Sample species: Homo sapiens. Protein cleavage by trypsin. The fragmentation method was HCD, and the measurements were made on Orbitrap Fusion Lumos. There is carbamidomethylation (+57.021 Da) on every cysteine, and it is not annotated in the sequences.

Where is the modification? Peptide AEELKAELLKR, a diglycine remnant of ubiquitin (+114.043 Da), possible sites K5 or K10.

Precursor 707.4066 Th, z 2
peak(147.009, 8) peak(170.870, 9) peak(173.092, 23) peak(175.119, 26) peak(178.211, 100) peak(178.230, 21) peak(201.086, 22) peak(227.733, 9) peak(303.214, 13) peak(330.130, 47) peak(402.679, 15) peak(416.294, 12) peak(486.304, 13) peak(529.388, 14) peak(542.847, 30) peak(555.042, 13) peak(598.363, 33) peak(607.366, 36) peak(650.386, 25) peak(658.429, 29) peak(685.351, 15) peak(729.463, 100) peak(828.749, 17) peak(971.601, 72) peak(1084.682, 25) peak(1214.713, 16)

There is a fit between y5 at 658.429, b5 at 685.351 and y6 at 729.463 and K5, and none between y5 at 658.429, b5 at 685.351 and y6 at 729.463 and K10. Site assignment: K5 (AEELK[GG]AELLKR).

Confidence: 0.99
Peak identities: 173.092 a2, 175.119 y1, 201.086 b2, 303.214 y2, 330.130 b3, 416.294 y3, 486.304 y7^2, 529.388 y4, 542.847 y8^2, 598.363 y9-18^2, 607.366 y9^2, 658.429 y5, 685.351 b5, 729.463 y6, 971.601 y7, 1084.682 y8